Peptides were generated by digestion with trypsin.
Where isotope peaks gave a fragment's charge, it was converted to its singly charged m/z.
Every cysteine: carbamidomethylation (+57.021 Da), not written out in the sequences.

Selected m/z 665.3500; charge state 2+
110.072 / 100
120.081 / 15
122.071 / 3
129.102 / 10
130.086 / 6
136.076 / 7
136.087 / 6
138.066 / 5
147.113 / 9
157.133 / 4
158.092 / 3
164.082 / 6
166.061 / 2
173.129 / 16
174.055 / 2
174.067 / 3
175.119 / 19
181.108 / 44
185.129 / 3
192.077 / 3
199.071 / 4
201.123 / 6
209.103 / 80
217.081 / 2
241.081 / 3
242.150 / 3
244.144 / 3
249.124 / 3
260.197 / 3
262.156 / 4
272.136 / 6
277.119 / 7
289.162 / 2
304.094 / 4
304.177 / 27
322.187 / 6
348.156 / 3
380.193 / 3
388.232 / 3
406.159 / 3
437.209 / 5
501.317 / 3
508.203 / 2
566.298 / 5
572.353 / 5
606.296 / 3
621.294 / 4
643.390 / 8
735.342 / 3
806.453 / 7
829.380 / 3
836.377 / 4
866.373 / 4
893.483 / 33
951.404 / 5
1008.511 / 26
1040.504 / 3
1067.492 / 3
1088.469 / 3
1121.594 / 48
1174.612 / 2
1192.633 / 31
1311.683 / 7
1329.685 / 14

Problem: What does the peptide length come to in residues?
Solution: Its length is 12 residues.

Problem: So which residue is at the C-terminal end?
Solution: Arginine, written R.

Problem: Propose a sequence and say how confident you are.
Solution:
* HALDSYAALVNR, near certain

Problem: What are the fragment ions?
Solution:
175.119: y(1)
289.162: y(2)
388.232: y(3)
501.317: y(4)
572.353: y(5)
643.390: y(6)
806.453: y(7)
893.483: y(8)
1008.511: y(9)
1121.594: y(10)
1192.633: y(11)
209.103: b(2)
322.187: b(3)
829.380: b(8)
158.092: y(1)-17
272.136: y(2)-17
1174.612: y(11)-18
304.177: b(3)-18
181.108: a(2)
1329.685: p
157.133: int. AL-28
185.129: int. AL
110.072: imm. H
136.076: imm. Y

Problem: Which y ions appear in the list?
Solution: y1, y2, y3, y4, y5, y6, y7, y8, y9, y10 and y11.

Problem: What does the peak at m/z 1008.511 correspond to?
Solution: For m/z 1008.511, the assignment is y(9): the last 9 residues (DSYAALVNR), charge 1+.